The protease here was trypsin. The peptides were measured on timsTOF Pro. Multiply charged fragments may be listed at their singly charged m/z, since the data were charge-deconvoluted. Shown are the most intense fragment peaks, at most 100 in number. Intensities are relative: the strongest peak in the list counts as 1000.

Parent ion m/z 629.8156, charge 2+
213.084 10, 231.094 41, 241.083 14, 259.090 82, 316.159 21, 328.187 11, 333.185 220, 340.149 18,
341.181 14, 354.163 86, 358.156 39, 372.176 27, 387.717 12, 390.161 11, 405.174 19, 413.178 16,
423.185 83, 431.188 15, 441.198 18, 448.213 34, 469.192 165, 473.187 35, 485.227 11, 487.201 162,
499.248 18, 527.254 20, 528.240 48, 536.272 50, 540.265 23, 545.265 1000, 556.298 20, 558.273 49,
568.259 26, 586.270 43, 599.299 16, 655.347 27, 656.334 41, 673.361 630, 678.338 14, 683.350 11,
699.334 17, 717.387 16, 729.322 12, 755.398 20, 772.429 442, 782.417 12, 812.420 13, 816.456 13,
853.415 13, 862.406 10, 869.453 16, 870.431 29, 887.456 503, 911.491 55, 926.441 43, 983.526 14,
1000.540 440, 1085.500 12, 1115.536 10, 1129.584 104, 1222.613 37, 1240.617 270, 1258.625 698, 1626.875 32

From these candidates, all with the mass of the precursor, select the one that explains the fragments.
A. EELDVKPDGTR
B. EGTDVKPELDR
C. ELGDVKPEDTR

A, peptide EELDVKPDGTR. b and y ions matched in the spectrum: 13 for A, 1 for B and 1 for C.

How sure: 0.99
Peak identities: 545.265 -> y5, 1258.625 -> precursor, 673.361 -> y6, 887.456 -> y8, 772.429 -> y7, 1000.540 -> y9, 333.185 -> y3, 469.192 -> b4-H2O, 487.201 -> b4, 1129.584 -> y10, 354.163 -> b3-H2O, 259.090 -> b2, 558.273 -> a5, 528.240 -> y5-NH3, 586.270 -> b5, 926.441 -> b8, 656.334 -> y6-NH3, 231.094 -> a2, 448.213 -> y4, 870.431 -> y8-NH3, 655.347 -> y6-H2O, 372.176 -> b3, 568.259 -> b5-H2O, 316.159 -> y3-NH3, 527.254 -> y5-H2O, 755.398 -> y7-NH3, 869.453 -> y8-H2O, 431.188 -> y4-NH3, 341.181 -> KPD internal, 241.083 -> b2-H2O, 328.187 -> LDV internal